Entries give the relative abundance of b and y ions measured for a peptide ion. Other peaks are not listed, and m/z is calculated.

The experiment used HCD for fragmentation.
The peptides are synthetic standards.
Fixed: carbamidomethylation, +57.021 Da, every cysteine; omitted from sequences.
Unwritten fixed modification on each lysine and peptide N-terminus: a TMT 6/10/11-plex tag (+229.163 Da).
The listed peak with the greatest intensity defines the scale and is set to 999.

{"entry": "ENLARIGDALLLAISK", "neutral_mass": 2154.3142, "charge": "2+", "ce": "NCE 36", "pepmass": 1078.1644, "x": [359.213, 376.276, 463.308, 473.256, 549.809, 576.392, 586.340, 641.869, 647.429, 657.377, 698.411, 754.954, 760.513, 785.498, 790.472, 813.478, 842.040, 847.014, 873.597, 890.530, 899.062, 983.584, 1057.718, 1098.610, 1229.767, 1282.732, 1342.851, 1395.816, 1508.900, 1579.937, 1693.021, 1780.053], "height": [40, 300, 420, 30, 40, 170, 30, 30, 220, 50, 110, 190, 120, 50, 310, 80, 40, 60, 80, 90, 240, 30, 649, 999, 80, 50, 50, 50, 100, 80, 50, 40], "label": ["b1", "y1", "y2", "b2", "b8++", "y3", "b3", "b10++", "y4", "b4", "b11++", "b12++", "y5", "y13++", "b13++", "b5", "y14++", "b14++", "y6", "b15++", "y15++", "b7", "y8", "b8", "y10", "b10", "y11", "b11", "b12", "b13", "b14", "b15"]}

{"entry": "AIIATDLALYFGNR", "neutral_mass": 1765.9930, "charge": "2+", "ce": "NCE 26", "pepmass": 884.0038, "x": [175.119, 289.162, 301.207, 346.183, 414.291, 493.252, 527.375, 598.413, 656.315, 699.460, 769.399, 814.487, 840.436, 927.571, 953.520, 998.608, 1068.547, 1111.692, 1169.595, 1240.632, 1274.756, 1353.716, 1421.824, 1466.800, 1592.889], "height": [180, 30, 639, 90, 999, 150, 699, 400, 160, 200, 150, 859, 170, 180, 959, 260, 180, 270, 410, 629, 170, 699, 80, 400, 90], "label": ["y1", "y2", "b1", "y3", "b2", "y4", "b3", "b4", "y5", "b5", "y6", "b6", "y7", "b7", "y8", "b8", "y9", "b9", "y10", "y11", "b10", "y12", "b11", "y13", "b13"]}

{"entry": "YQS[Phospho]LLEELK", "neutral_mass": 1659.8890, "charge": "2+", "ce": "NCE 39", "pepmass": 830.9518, "x": [376.276, 393.234, 489.360, 521.292, 618.402, 747.445, 860.529, 914.459, 973.613, 1285.628], "height": [999, 959, 649, 639, 430, 430, 270, 30, 190, 20], "label": ["y1", "b1", "y2", "b2", "y3", "y4", "y5", "b5", "y6", "b8"]}

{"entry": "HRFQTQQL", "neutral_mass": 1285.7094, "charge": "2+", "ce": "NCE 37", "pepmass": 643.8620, "x": [132.102, 260.160, 367.229, 399.732, 450.256, 514.285, 578.315, 670.399, 798.457, 899.505, 920.495, 1027.563], "height": [90, 150, 220, 220, 290, 999, 879, 60, 90, 110, 180, 250], "label": ["y1", "y2", "b1", "b4++", "b5++", "b6++", "b7++", "b3", "b4", "b5", "y7", "b6"]}

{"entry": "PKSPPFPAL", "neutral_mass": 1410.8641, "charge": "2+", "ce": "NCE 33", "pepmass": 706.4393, "x": [203.139, 300.192, 434.786, 483.313, 544.313, 556.847, 605.373, 640.892, 684.481, 728.398, 771.513, 1112.687], "height": [30, 410, 30, 20, 20, 999, 100, 440, 50, 10, 170, 300], "label": ["y2", "y3", "b4++", "b5++", "y5", "b6++", "b7++", "b8++", "b2", "y7", "b3", "b6"]}

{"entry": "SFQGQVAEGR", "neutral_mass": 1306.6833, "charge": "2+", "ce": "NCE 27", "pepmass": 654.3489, "x": [175.119, 232.140, 317.202, 361.183, 432.220, 464.271, 531.289, 592.329, 649.351, 659.347, 777.409, 844.427, 876.478, 947.515, 991.496, 1076.557, 1133.579], "height": [180, 999, 240, 50, 80, 100, 30, 150, 50, 20, 140, 60, 100, 90, 80, 320, 40], "label": ["y1", "y2", "b1", "y3", "y4", "b2", "y5", "b3", "b4", "y6", "b5", "y8", "b6", "b7", "y9", "b8", "b9"]}

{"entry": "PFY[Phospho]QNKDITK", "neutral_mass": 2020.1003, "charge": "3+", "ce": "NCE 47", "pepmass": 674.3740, "x": [376.276, 474.291, 477.323, 590.407, 705.434, 716.357, 717.321, 845.380, 959.423], "height": [999, 280, 370, 360, 200, 80, 140, 90, 80], "label": ["y1", "b2", "y2", "y3", "y4", "b7++", "b3", "b4", "b5"]}

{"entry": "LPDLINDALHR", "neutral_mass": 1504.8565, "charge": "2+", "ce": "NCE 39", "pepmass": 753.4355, "x": [175.119, 312.178, 343.254, 425.262, 496.299, 555.334, 582.312, 668.418, 725.369, 781.502, 838.453, 951.537, 1010.572, 1066.564, 1081.609, 1163.617, 1194.693, 1331.752], "height": [509, 70, 999, 50, 669, 400, 30, 100, 80, 70, 90, 410, 210, 60, 130, 949, 90, 60], "label": ["y1", "y2", "b1", "y3", "y4", "b3", "y10++", "b4", "y6", "b5", "y7", "y8", "b7", "y9", "b8", "y10", "b9", "b10"]}

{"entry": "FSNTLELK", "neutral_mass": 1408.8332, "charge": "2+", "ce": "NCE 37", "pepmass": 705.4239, "x": [376.276, 377.239, 464.271, 489.360, 578.314, 618.402, 679.361, 731.486, 792.445, 832.534, 921.488, 946.577, 1033.609, 1034.572], "height": [999, 659, 390, 879, 500, 549, 669, 320, 500, 230, 949, 170, 430, 430], "label": ["y1", "b1", "b2", "y2", "b3", "y3", "b4", "y4", "b5", "y5", "b6", "y6", "y7", "b7"]}

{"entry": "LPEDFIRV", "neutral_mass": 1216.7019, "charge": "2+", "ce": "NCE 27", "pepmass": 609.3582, "x": [274.187, 343.254, 438.235, 534.340, 550.819, 569.350, 649.367, 684.377, 831.445, 875.462, 944.529], "height": [30, 999, 30, 799, 340, 140, 160, 809, 130, 609, 60], "label": ["y2", "b1", "y7++", "y4", "b7++", "b3", "y5", "b4", "b5", "y7", "b6"]}

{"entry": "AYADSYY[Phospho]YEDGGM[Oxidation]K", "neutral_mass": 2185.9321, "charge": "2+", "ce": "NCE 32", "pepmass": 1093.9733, "x": [301.207, 376.276, 464.271, 523.311, 535.308, 580.333, 637.354, 650.335, 737.367, 752.381, 881.424, 900.430, 1044.487, 1143.460, 1306.523, 1537.612, 1550.593], "height": [529, 350, 400, 30, 260, 40, 430, 999, 140, 70, 50, 100, 70, 70, 40, 40, 100], "label": ["b1", "y1", "b2", "y2", "b3", "y3", "y4", "b4", "b5", "y5", "y6", "b6", "y7", "b7", "b8", "y10", "b10"]}

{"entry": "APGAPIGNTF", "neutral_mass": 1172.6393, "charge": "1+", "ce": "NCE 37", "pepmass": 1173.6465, "x": [166.086, 267.134, 301.207, 398.260, 455.282, 526.319, 551.282, 623.371, 648.335, 719.372, 736.456, 793.477, 873.446, 907.520], "height": [10, 70, 999, 70, 539, 759, 20, 100, 260, 30, 80, 40, 80, 50], "label": ["y1", "y2", "b1", "b2", "b3", "b4", "y5", "b5", "y6", "y7", "b6", "b7", "y9", "b8"]}

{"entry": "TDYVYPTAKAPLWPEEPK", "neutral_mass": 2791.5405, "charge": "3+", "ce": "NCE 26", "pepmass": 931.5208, "x": [331.218, 376.276, 414.737, 446.245, 473.328, 507.777, 602.371, 609.308, 612.845, 648.363, 708.377, 731.414, 749.421, 784.940, 826.992, 828.466, 833.466, 862.511, 871.440, 890.008, 961.561, 983.048, 1014.546, 1043.093, 1092.627, 1096.096, 1160.617, 1174.159, 1224.683, 1231.672, 1295.720], "height": [70, 20, 30, 340, 519, 30, 90, 70, 100, 40, 200, 20, 310, 999, 50, 889, 40, 30, 250, 579, 400, 879, 190, 170, 50, 80, 220, 150, 230, 30, 40], "label": ["b1", "y1", "y5++", "b2", "y2", "y6++", "y3", "b3", "y8++", "y9++", "b4", "y4", "b9++", "b10++", "y10++", "y5", "b11++", "y11++", "b5", "b12++", "y13++", "b13++", "y6", "y14++", "y15++", "b15++", "b16++", "y16++", "y8", "y17++", "y9"]}